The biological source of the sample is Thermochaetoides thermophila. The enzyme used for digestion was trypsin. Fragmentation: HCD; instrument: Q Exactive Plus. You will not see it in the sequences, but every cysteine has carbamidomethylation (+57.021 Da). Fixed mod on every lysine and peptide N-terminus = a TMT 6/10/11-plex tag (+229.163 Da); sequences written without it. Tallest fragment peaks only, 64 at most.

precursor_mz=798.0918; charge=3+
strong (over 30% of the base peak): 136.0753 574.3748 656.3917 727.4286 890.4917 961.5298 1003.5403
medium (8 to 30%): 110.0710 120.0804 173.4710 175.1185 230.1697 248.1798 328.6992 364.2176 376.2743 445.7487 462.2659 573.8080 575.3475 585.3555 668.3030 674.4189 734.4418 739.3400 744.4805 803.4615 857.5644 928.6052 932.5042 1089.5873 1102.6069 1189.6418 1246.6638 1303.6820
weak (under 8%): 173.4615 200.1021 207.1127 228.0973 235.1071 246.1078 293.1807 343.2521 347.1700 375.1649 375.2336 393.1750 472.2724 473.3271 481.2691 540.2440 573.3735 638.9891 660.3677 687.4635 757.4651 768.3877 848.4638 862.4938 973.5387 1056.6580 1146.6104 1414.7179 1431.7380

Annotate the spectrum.
* 727.4286 = b5
* 1003.5403 = y9
* 136.0753 = imm. Y
* 890.4917 = b6
* 961.5298 = b7
* 656.3917 = b4
* 1303.6820 = y13
* 932.5042 = y8
* 803.4615 = y7
* 462.2659 = y4
* 585.3555 = b3
* 230.1697 = cleaved tag
* 674.4189 = y6
* 175.1185 = y1
* 1102.6069 = y10
* 1089.5873 = b8
* 1246.6638 = y12
* 1189.6418 = y11
* 575.3475 = y5
* 375.2336 = y3
* 1431.7380 = y14
* 862.4938 = a6
* 200.1021 = int. AQ
* 472.2724 = b2
* 235.1071 = int. AY
* 1414.7179 = y14-NH3
* 207.1127 = int. AY-CO
* 1146.6104 = b9

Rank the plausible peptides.
QNIAAYAQGGSVAEEVISSIR (confidence 0.99)

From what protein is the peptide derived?
Mating factor A secretion protein STE6-like protein (CTHT_0025690, G0S617, Chaetomium thermophilum), residues 288 to 308.

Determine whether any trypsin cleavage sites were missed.
No.

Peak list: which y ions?
y1, y3, y4, y5, y6, y7, y8, y9, y10, y11, y12, y13 and y14.

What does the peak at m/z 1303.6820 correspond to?
You are looking at y13 at m/z 1303.6820, which corresponds to the last 13 residues (GGSVAEEVISSIR), charge 1+.